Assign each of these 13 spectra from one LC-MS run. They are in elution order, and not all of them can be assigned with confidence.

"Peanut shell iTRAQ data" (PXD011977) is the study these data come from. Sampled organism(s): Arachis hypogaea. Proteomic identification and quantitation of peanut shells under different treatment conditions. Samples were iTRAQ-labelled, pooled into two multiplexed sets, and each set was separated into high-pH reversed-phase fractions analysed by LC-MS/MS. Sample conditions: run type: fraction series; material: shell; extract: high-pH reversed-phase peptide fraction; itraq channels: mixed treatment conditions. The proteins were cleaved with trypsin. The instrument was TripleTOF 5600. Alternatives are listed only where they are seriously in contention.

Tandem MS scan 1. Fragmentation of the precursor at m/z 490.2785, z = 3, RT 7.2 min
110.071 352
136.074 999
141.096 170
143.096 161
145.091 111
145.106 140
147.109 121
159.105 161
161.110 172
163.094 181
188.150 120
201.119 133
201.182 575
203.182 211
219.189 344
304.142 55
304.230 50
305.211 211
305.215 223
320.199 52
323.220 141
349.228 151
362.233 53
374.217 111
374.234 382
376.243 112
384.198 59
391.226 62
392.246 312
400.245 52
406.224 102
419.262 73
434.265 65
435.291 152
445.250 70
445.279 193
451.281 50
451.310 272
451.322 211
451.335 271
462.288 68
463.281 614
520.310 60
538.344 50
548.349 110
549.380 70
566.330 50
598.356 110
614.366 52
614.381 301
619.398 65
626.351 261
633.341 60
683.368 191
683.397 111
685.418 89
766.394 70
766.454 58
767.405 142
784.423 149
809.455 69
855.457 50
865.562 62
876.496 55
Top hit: [+304.2054]-SAYGTAYK[+304.2054] - very high, 99%
Elemental formula: C53[13C]14H105N15[15N]2O19 | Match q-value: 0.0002 | Neutral mass: 1467.814 Da
Peak identities:
110.071 352 ?
136.074 999 imm(Y)
141.096 170 ?
143.096 161 ?
145.091 111 ?
145.106 140 ?
147.109 121 ?
159.105 161 ?
161.110 172 ?
163.094 181 ?
188.150 120 ?
201.119 133 ?
201.182 575 ?
203.182 211 ?
219.189 344 ?
304.142 55 ?
304.230 50 ?
305.211 211 ?
305.215 223 cleaved tag
320.199 52 ?
323.220 141 ?
349.228 151 ?
362.233 53 ?
374.217 111 ?
374.234 382 ?
376.243 112 ?
384.198 59 ?
391.226 62 ?
392.246 312 b1
400.245 52 ?
406.224 102 ?
419.262 73 ?
434.265 65 ?
435.291 152 a2
445.250 70 ?
445.279 193 b2-H2O
451.281 50 ?
451.310 272 ?
451.322 211 y1
451.335 271 ?
462.288 68 ?
463.281 614 b2
520.310 60 ?
538.344 50 ?
548.349 110 ?
549.380 70 ?
566.330 50 ?
598.356 110 a3
614.366 52 ?
614.381 301 y2
619.398 65 ?
626.351 261 b3
633.341 60 ?
683.368 191 b4
683.397 111 ?
685.418 89 y3
766.394 70 b5-H2O
766.454 58 ?
767.405 142 ?
784.423 149 b5
809.455 69 ?
855.457 50 b6
865.562 62 ?
876.496 55 ?

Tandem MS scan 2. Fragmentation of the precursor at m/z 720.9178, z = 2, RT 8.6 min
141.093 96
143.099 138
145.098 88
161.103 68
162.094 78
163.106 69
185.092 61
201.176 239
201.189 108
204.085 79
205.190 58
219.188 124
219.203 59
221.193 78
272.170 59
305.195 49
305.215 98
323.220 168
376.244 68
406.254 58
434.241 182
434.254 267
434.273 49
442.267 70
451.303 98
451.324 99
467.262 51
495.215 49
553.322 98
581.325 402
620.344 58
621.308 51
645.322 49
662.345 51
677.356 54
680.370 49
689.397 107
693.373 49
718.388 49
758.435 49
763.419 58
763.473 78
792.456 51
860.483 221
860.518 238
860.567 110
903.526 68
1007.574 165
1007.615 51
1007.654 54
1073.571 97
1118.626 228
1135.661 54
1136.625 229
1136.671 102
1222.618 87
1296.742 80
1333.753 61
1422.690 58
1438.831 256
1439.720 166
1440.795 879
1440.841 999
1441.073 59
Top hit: [+304.2054]-EFPPQSK[+304.2054] - high, 95%
Elemental formula: C52[13C]14H105N15[15N]2O18 | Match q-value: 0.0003 | Neutral mass: 1439.821 Da
Peak identities:
141.093 96 ?
143.099 138 ?
145.098 88 ?
161.103 68 ?
162.094 78 ?
163.106 69 ?
185.092 61 ?
201.176 239 ?
201.189 108 ?
204.085 79 ?
205.190 58 ?
219.188 124 ?
219.203 59 ?
221.193 78 ?
272.170 59 ?
305.195 49 ?
305.215 98 cleaved tag
323.220 168 ?
376.244 68 ?
406.254 58 a1
434.241 182 ?
434.254 267 b1
434.273 49 ?
442.267 70 ?
451.303 98 ?
451.324 99 y1
467.262 51 ?
495.215 49 ?
553.322 98 a2
581.325 402 b2
620.344 58 ?
621.308 51 ?
645.322 49 ?
662.345 51 ?
677.356 54 ?
680.370 49 ?
689.397 107 ?
693.373 49 ?
718.388 49 ?
758.435 49 ?
763.419 58 ?
763.473 78 y4
792.456 51 ?
860.483 221 ?
860.518 238 y5
860.567 110 ?
903.526 68 ?
1007.574 165 y6
1007.615 51 ?
1007.654 54 ?
1073.571 97 ?
1118.626 228 ?
1135.661 54 ?
1136.625 229 ?
1136.671 102 ?
1222.618 87 ?
1296.742 80 ?
1333.753 61 ?
1422.690 58 ?
1438.831 256 ?
1439.720 166 ?
1440.795 879 ?
1440.841 999 prec
1441.073 59 ?

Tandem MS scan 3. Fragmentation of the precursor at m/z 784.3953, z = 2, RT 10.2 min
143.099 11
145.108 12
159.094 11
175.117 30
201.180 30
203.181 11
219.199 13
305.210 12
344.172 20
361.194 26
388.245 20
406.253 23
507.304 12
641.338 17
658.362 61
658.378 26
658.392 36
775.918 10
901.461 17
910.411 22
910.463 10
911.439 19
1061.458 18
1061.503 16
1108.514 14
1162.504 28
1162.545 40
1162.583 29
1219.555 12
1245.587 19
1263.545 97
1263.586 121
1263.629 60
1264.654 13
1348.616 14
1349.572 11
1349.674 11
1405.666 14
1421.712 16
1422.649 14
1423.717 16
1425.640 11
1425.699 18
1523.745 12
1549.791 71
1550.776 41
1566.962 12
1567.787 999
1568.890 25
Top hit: [+304.2054]-TTC[+57.0215]NEPTVWR - high, 90%
Elemental formula: C60[13C]7H106N19[15N]O21S | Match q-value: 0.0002 | Protein match: Uncharacterized protein (Ahy_B05g074348, A0A444YYM3) | Organism: Arachis hypogaea | Neutral mass: 1566.776 Da
Peak identities:
143.099 11 ?
145.108 12 ?
159.094 11 imm(W)
175.117 30 y1
201.180 30 ?
203.181 11 ?
219.199 13 ?
305.210 12 cleaved tag
344.172 20 y2-NH3
361.194 26 y2
388.245 20 ?
406.253 23 b1
507.304 12 b2
641.338 17 y5-NH3
658.362 61 y5
658.378 26 ?
658.392 36 ?
775.918 10 ?
901.461 17 y7
910.411 22 b5
910.463 10 ?
911.439 19 ?
1061.458 18 ?
1061.503 16 y8
1108.514 14 b7
1162.504 28 ?
1162.545 40 y9
1162.583 29 ?
1219.555 12 ?
1245.587 19 ?
1263.545 97 ?
1263.586 121 ?
1263.629 60 ?
1264.654 13 ?
1348.616 14 ?
1349.572 11 ?
1349.674 11 ?
1405.666 14 ?
1421.712 16 ?
1422.649 14 ?
1423.717 16 ?
1425.640 11 ?
1425.699 18 ?
1523.745 12 ?
1549.791 71 ?
1550.776 41 ?
1566.962 12 ?
1567.787 999 ?
1568.890 25 ?

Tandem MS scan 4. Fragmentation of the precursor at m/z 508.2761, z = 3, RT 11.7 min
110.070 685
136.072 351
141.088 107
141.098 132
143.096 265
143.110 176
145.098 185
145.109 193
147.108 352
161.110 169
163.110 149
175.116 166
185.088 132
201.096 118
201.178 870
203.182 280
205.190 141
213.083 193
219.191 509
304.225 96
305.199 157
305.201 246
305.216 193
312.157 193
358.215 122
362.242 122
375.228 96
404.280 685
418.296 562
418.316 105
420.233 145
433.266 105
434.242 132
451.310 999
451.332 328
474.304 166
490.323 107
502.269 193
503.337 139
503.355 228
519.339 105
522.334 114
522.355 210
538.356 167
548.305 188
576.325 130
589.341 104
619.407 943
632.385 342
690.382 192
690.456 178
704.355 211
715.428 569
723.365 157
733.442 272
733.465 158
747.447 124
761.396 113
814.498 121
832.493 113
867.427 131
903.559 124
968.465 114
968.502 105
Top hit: [+304.2054]-LHTYDDVVTR - very high, 99%
Elemental formula: C60[13C]7H107N18[15N]O21 | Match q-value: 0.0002 | Neutral mass: 1521.806 Da
Peak identities:
110.070 685 imm(H)
136.072 351 ?
141.088 107 ?
141.098 132 ?
143.096 265 ?
143.110 176 ?
145.098 185 ?
145.109 193 ?
147.108 352 ?
161.110 169 ?
163.110 149 ?
175.116 166 y1
185.088 132 ?
201.096 118 ?
201.178 870 ?
203.182 280 ?
205.190 141 ?
213.083 193 ?
219.191 509 ?
304.225 96 ?
305.199 157 ?
305.201 246 ?
305.216 193 ?
312.157 193 ?
358.215 122 y3-NH3
362.242 122 ?
375.228 96 y3
404.280 685 ?
418.296 562 b1
418.316 105 ?
420.233 145 ?
433.266 105 ?
434.242 132 ?
451.310 999 ?
451.332 328 ?
474.304 166 y4
490.323 107 ?
502.269 193 prec-H2O+++
503.337 139 ?
503.355 228 ?
519.339 105 ?
522.334 114 ?
522.355 210 ?
538.356 167 ?
548.305 188 ?
576.325 130 ?
589.341 104 y5
619.407 943 ?
632.385 342 ?
690.382 192 ?
690.456 178 ?
704.355 211 y6
715.428 569 ?
723.365 157 ?
733.442 272 ?
733.465 158 ?
747.447 124 ?
761.396 113 ?
814.498 121 ?
832.493 113 ?
867.427 131 y7
903.559 124 ?
968.465 114 y8
968.502 105 ?

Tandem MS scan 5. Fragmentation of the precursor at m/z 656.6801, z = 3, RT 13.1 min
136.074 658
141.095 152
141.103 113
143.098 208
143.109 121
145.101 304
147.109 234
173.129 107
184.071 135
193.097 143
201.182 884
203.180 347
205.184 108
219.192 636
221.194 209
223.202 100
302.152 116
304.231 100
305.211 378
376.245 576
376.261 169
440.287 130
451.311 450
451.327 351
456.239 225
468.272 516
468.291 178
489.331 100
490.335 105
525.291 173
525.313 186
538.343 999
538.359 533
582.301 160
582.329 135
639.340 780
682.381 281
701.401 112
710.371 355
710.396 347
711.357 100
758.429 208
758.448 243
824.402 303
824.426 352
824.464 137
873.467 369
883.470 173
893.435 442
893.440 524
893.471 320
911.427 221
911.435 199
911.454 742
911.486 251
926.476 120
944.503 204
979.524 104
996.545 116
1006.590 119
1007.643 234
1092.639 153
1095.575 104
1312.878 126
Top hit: [+304.2054]-YGGGANSLADGYSK[+304.2054] - very high, 99%
Elemental formula: C72[13C]14H134N22[15N]2O28 | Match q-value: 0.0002 | Neutral mass: 1967.018 Da
Peak identities:
136.074 658 imm(Y)
141.095 152 ?
141.103 113 ?
143.098 208 ?
143.109 121 ?
145.101 304 ?
147.109 234 ?
173.129 107 ?
184.071 135 ?
193.097 143 ?
201.182 884 ?
203.180 347 ?
205.184 108 ?
219.192 636 ?
221.194 209 ?
223.202 100 ?
302.152 116 ?
304.231 100 ?
305.211 378 cleaved tag
376.245 576 ?
376.261 169 ?
440.287 130 a1
451.311 450 y1
451.327 351 ?
456.239 225 ?
468.272 516 b1
468.291 178 ?
489.331 100 ?
490.335 105 ?
525.291 173 b2
525.313 186 ?
538.343 999 y2
538.359 533 ?
582.301 160 ?
582.329 135 b3
639.340 780 b4
682.381 281 a5
701.401 112 y3
710.371 355 b5
710.396 347 ?
711.357 100 ?
758.429 208 y4
758.448 243 ?
824.402 303 ?
824.426 352 b6
824.464 137 ?
873.467 369 y5
883.470 173 ?
893.435 442 ?
893.440 524 b7-H2O
893.471 320 ?
911.427 221 ?
911.435 199 ?
911.454 742 b7
911.486 251 ?
926.476 120 y6-H2O
944.503 204 y6
979.524 104 ?
996.545 116 ?
1006.590 119 ?
1007.643 234 ?
1092.639 153 ?
1095.575 104 b9
1312.878 126 ?

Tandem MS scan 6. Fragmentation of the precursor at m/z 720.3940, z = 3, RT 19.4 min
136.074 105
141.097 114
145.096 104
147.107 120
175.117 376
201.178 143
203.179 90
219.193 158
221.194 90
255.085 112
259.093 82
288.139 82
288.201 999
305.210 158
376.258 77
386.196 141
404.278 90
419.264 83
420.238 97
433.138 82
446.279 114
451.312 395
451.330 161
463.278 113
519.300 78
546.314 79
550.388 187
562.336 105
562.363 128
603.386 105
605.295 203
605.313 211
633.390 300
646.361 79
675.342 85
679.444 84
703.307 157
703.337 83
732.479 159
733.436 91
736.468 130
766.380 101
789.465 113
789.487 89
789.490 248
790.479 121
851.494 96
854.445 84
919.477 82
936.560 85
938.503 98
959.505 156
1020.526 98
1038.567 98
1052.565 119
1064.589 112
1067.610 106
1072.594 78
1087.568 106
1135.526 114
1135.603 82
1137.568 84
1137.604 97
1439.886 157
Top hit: [+304.2054]-NALNNQLQEYSEK[+304.2054] - high, 90%
Elemental formula: C79[13C]14H151N25[15N]2O31 | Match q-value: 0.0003 | Protein match: WIT1/2 N-terminal helical bundle domain-containing protein (Ahy_B03g067677, A0A445A7H2) | Organism: Arachis hypogaea | Neutral mass: 2158.160 Da
Peak identities:
136.074 105 imm(Y)
141.097 114 ?
145.096 104 ?
147.107 120 ?
175.117 376 ?
201.178 143 ?
203.179 90 ?
219.193 158 ?
221.194 90 ?
255.085 112 ?
259.093 82 ?
288.139 82 ?
288.201 999 ?
305.210 158 cleaved tag
376.258 77 ?
386.196 141 ?
404.278 90 ?
419.264 83 ?
420.238 97 ?
433.138 82 ?
446.279 114 ?
451.312 395 y1
451.330 161 ?
463.278 113 ?
519.300 78 ?
546.314 79 ?
550.388 187 ?
562.336 105 y2-H2O
562.363 128 ?
603.386 105 b3
605.295 203 ?
605.313 211 ?
633.390 300 ?
646.361 79 ?
675.342 85 ?
679.444 84 ?
703.307 157 ?
703.337 83 ?
732.479 159 ?
733.436 91 ?
736.468 130 ?
766.380 101 ?
789.465 113 ?
789.487 89 ?
789.490 248 ?
790.479 121 ?
851.494 96 ?
854.445 84 ?
919.477 82 ?
936.560 85 ?
938.503 98 ?
959.505 156 b6
1020.526 98 ?
1038.567 98 ?
1052.565 119 ?
1064.589 112 ?
1067.610 106 ?
1072.594 78 b7
1087.568 106 y6
1135.526 114 ?
1135.603 82 ?
1137.568 84 ?
1137.604 97 ?
1439.886 157 ?

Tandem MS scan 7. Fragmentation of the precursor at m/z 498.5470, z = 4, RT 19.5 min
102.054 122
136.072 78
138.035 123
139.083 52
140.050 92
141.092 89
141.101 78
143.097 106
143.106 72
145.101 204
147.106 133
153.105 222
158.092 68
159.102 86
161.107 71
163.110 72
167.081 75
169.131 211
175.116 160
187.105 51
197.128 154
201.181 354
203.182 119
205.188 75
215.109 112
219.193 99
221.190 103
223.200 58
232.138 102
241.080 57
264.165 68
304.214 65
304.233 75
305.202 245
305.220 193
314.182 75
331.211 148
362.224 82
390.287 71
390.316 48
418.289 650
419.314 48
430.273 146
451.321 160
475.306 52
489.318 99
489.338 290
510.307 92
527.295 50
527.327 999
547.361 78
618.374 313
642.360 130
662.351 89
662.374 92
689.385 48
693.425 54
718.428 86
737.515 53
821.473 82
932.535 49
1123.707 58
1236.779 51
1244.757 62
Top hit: [+304.2054]-LAEEGK[+304.2054]LDPVVGR - very high, 99%
Elemental formula: C74[13C]14H151N23[15N]2O26 | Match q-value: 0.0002 | Neutral mass: 1990.159 Da
Peak identities:
102.054 122 imm(E)
136.072 78 ?
138.035 123 ?
139.083 52 ?
140.050 92 ?
141.092 89 ?
141.101 78 ?
143.097 106 ?
143.106 72 ?
145.101 204 ?
147.106 133 ?
153.105 222 ?
158.092 68 y1-NH3
159.102 86 ?
161.107 71 ?
163.110 72 ?
167.081 75 ?
169.131 211 ?
175.116 160 y1
187.105 51 ?
197.128 154 ?
201.181 354 ?
203.182 119 ?
205.188 75 ?
215.109 112 y2-NH3
219.193 99 ?
221.190 103 ?
223.200 58 ?
232.138 102 y2
241.080 57 ?
264.165 68 y5++
304.214 65 ?
304.233 75 ?
305.202 245 ?
305.220 193 ?
314.182 75 y3-NH3
331.211 148 y3
362.224 82 ?
390.287 71 ?
390.316 48 ?
418.289 650 b1
419.314 48 ?
430.273 146 y4
451.321 160 ?
475.306 52 ?
489.318 99 ?
489.338 290 b2
510.307 92 y5-NH3
527.295 50 ?
527.327 999 y5
547.361 78 ?
618.374 313 b3
642.360 130 y6
662.351 89 ?
662.374 92 ?
689.385 48 ?
693.425 54 ?
718.428 86 ?
737.515 53 ?
821.473 82 ?
932.535 49 ?
1123.707 58 ?
1236.779 51 ?
1244.757 62 y9

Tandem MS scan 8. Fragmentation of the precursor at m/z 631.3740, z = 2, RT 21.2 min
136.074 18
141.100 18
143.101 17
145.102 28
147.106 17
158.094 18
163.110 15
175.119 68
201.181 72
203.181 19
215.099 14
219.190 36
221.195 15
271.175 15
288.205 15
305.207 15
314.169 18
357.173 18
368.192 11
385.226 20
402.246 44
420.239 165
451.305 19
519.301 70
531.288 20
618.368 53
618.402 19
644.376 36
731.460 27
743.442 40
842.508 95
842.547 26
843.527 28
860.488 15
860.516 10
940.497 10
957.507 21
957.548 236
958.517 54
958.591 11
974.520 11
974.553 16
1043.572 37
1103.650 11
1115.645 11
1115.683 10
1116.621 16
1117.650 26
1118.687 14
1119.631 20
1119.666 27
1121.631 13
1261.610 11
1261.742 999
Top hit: [+304.2054]-DVVIENLR - very high, 99%
Elemental formula: C48[13C]7H96N15[15N]O17 | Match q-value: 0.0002 | Neutral mass: 1260.733 Da
Peak identities:
136.074 18 ?
141.100 18 ?
143.101 17 ?
145.102 28 ?
147.106 17 ?
158.094 18 y1-NH3
163.110 15 ?
175.119 68 y1
201.181 72 ?
203.181 19 ?
215.099 14 ?
219.190 36 ?
221.195 15 ?
271.175 15 y2-NH3
288.205 15 y2
305.207 15 ?
314.169 18 ?
357.173 18 ?
368.192 11 ?
385.226 20 ?
402.246 44 y3
420.239 165 b1
451.305 19 ?
519.301 70 b2
531.288 20 y4
618.368 53 ?
618.402 19 ?
644.376 36 y5
731.460 27 b4
743.442 40 y6
842.508 95 y7
842.547 26 ?
843.527 28 ?
860.488 15 ?
860.516 10 ?
940.497 10 ?
957.507 21 ?
957.548 236 ?
958.517 54 ?
958.591 11 ?
974.520 11 ?
974.553 16 b6
1043.572 37 ?
1103.650 11 ?
1115.645 11 ?
1115.683 10 ?
1116.621 16 ?
1117.650 26 ?
1118.687 14 ?
1119.631 20 ?
1119.666 27 ?
1121.631 13 ?
1261.610 11 ?
1261.742 999 prec

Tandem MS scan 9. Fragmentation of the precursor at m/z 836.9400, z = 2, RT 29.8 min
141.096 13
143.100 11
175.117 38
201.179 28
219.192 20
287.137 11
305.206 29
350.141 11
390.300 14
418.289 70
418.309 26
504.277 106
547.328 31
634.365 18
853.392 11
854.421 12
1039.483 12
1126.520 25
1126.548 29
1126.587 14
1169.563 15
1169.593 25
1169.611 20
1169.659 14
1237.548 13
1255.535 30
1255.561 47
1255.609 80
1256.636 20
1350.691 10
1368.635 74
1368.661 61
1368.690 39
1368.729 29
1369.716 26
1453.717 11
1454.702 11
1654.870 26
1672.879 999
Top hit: [+304.2054]-IESSVSFDSLER - very high, 99%
Elemental formula: C65[13C]7H117N18[15N]O26 | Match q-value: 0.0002 | Neutral mass: 1671.865 Da
Peak identities:
141.096 13 ?
143.100 11 ?
175.117 38 y1
201.179 28 ?
219.192 20 ?
287.137 11 y2-NH3
305.206 29 ?
350.141 11 ?
390.300 14 a1
418.289 70 b1
418.309 26 ?
504.277 106 y4
547.328 31 b2
634.365 18 b3
853.392 11 y7
854.421 12 ?
1039.483 12 y9
1126.520 25 ?
1126.548 29 y10
1126.587 14 ?
1169.563 15 ?
1169.593 25 b8
1169.611 20 ?
1169.659 14 ?
1237.548 13 y11-H2O
1255.535 30 ?
1255.561 47 y11
1255.609 80 ?
1256.636 20 b9
1350.691 10 ?
1368.635 74 ?
1368.661 61 ?
1368.690 39 ?
1368.729 29 ?
1369.716 26 b10
1453.717 11 ?
1454.702 11 ?
1654.870 26 ?
1672.879 999 ?

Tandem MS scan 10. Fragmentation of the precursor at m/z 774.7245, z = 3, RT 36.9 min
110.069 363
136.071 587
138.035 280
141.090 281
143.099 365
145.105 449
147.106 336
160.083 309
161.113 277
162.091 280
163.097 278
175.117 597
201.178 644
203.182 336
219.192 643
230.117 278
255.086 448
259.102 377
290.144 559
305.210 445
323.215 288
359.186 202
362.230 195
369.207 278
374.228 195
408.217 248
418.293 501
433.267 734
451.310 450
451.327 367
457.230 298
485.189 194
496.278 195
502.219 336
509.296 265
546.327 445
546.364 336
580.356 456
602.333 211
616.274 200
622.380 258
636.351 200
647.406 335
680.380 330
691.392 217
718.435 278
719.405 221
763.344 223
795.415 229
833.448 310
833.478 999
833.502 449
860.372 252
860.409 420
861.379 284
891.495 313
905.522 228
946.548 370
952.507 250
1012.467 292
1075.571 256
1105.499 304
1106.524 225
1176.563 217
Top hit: [+304.2054]-QLTADLEAAGSTPFNPDDR - very high, 99%
Elemental formula: C92[13C]7H156N27[15N]O36 | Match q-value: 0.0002 | Neutral mass: 2321.152 Da
Peak identities:
110.069 363 ?
136.071 587 ?
138.035 280 ?
141.090 281 ?
143.099 365 ?
145.105 449 ?
147.106 336 ?
160.083 309 ?
161.113 277 ?
162.091 280 ?
163.097 278 ?
175.117 597 y1
201.178 644 ?
203.182 336 ?
219.192 643 ?
230.117 278 ?
255.086 448 ?
259.102 377 ?
290.144 559 y2
305.210 445 cleaved tag
323.215 288 ?
359.186 202 ?
362.230 195 ?
369.207 278 ?
374.228 195 ?
408.217 248 ?
418.293 501 ?
433.267 734 b1
451.310 450 ?
451.327 367 ?
457.230 298 ?
485.189 194 ?
496.278 195 ?
502.219 336 y4
509.296 265 ?
546.327 445 ?
546.364 336 b2
580.356 456 ?
602.333 211 ?
616.274 200 y5
622.380 258 ?
636.351 200 ?
647.406 335 b3
680.380 330 ?
691.392 217 ?
718.435 278 b4
719.405 221 ?
763.344 223 y6
795.415 229 ?
833.448 310 ?
833.478 999 b5
833.502 449 ?
860.372 252 ?
860.409 420 ?
861.379 284 ?
891.495 313 ?
905.522 228 ?
946.548 370 b6
952.507 250 ?
1012.467 292 ?
1075.571 256 ?
1105.499 304 y10
1106.524 225 ?
1176.563 217 ?

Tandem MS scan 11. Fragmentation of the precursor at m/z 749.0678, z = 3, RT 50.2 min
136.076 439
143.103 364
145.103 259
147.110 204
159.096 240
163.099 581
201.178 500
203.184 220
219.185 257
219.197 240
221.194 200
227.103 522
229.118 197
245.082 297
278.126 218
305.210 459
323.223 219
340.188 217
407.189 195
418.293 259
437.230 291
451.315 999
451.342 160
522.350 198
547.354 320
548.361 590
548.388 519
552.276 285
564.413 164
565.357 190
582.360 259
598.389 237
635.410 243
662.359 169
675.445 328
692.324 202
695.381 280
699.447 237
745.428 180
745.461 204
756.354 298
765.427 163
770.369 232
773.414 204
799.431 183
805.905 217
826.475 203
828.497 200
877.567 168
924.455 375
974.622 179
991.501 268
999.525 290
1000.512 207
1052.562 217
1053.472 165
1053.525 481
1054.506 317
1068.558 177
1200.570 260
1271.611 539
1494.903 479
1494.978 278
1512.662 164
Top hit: [+304.2054]-FEDLDEFAPELSPK[+304.2054] - high, 90%
Elemental formula: C89[13C]14H157N21[15N]2O32 | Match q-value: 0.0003 | Neutral mass: 2244.182 Da
Peak identities:
136.076 439 ?
143.103 364 ?
145.103 259 ?
147.110 204 ?
159.096 240 ?
163.099 581 ?
201.178 500 ?
203.184 220 ?
219.185 257 ?
219.197 240 ?
221.194 200 ?
227.103 522 ?
229.118 197 ?
245.082 297 ?
278.126 218 ?
305.210 459 cleaved tag
323.223 219 ?
340.188 217 ?
407.189 195 ?
418.293 259 ?
437.230 291 ?
451.315 999 y1
451.342 160 ?
522.350 198 ?
547.354 320 ?
548.361 590 y2
548.388 519 ?
552.276 285 ?
564.413 164 ?
565.357 190 ?
582.360 259 ?
598.389 237 ?
635.410 243 y3
662.359 169 ?
675.445 328 ?
692.324 202 ?
695.381 280 ?
699.447 237 ?
745.428 180 ?
745.461 204 ?
756.354 298 ?
765.427 163 ?
770.369 232 ?
773.414 204 ?
799.431 183 ?
805.905 217 ?
826.475 203 ?
828.497 200 ?
877.567 168 ?
924.455 375 b5
974.622 179 ?
991.501 268 ?
999.525 290 ?
1000.512 207 ?
1052.562 217 ?
1053.472 165 ?
1053.525 481 ?
1054.506 317 ?
1068.558 177 ?
1200.570 260 b7
1271.611 539 b8
1494.903 479 ?
1494.978 278 ?
1512.662 164 ?

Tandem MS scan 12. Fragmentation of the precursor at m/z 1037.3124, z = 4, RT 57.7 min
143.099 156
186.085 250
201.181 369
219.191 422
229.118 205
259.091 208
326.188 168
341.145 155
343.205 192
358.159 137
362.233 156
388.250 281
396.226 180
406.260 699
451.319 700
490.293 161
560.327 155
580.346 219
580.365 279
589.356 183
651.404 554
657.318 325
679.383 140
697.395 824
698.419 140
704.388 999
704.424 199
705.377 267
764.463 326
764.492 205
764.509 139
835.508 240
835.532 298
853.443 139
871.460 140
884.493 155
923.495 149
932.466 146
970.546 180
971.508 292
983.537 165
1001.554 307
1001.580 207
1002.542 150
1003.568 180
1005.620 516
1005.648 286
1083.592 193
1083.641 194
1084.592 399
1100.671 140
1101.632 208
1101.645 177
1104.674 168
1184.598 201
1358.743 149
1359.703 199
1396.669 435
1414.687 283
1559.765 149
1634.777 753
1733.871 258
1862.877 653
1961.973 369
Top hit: [+304.2054]-TPGHPENFETYGVEVTTGPLGQGIANAVGLALAEK[+304.2054] - very high, 99%
Elemental formula: C171[13C]14H293N47[15N]2O58 | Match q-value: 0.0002 | Neutral mass: 4145.220 Da
Peak identities:
143.099 156 ?
186.085 250 GQ internal
201.181 369 ?
219.191 422 ?
229.118 205 VE internal
259.091 208 ?
326.188 168 ?
341.145 155 PEN internal
343.205 192 ?
358.159 137 ?
362.233 156 ?
388.250 281 ?
396.226 180 PLGQ internal
406.260 699 b1
451.319 700 y1
490.293 161 ?
560.327 155 b3
580.346 219 ?
580.365 279 y2
589.356 183 ?
651.404 554 y3
657.318 325 b9++
679.383 140 b4-H2O
697.395 824 b4
698.419 140 ?
704.388 999 ?
704.424 199 ?
705.377 267 ?
764.463 326 ?
764.492 205 y4
764.509 139 ?
835.508 240 y5
835.532 298 ?
853.443 139 ?
871.460 140 ?
884.493 155 ?
923.495 149 b6
932.466 146 ?
970.546 180 ?
971.508 292 ?
983.537 165 ?
1001.554 307 ?
1001.580 207 ?
1002.542 150 ?
1003.568 180 ?
1005.620 516 y7
1005.648 286 ?
1083.592 193 ?
1083.641 194 ?
1084.592 399 ?
1100.671 140 ?
1101.632 208 ?
1101.645 177 ?
1104.674 168 y8
1184.598 201 b8
1358.743 149 ?
1359.703 199 ?
1396.669 435 b10-H2O
1414.687 283 b10
1559.765 149 b11-H2O
1634.777 753 b12
1733.871 258 b13
1862.877 653 b14
1961.973 369 b15

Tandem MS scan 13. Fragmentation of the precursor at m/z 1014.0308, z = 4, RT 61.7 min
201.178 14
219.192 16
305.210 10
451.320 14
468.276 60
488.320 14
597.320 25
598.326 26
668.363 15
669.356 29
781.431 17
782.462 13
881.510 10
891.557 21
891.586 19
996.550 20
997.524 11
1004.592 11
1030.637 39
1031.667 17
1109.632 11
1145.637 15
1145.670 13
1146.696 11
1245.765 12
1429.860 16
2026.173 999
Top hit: [+42.0106]-GSSGETQITPTVVSDEEANLFGMQLASASVLPMVLK[+304.2054] - low, 60%
Neutral mass: 4052.094 Da
Peak identities:
201.178 14 ?
219.192 16 ?
305.210 10 ?
451.320 14 y1
468.276 60 ?
488.320 14 ?
597.320 25 ?
598.326 26 ?
668.363 15 ?
669.356 29 ?
781.431 17 ?
782.462 13 ?
881.510 10 ?
891.557 21 y5
891.586 19 ?
996.550 20 ?
997.524 11 ?
1004.592 11 ?
1030.637 39 ?
1031.667 17 ?
1109.632 11 ?
1145.637 15 ?
1145.670 13 ?
1146.696 11 ?
1245.765 12 ?
1429.860 16 ?
2026.173 999 ?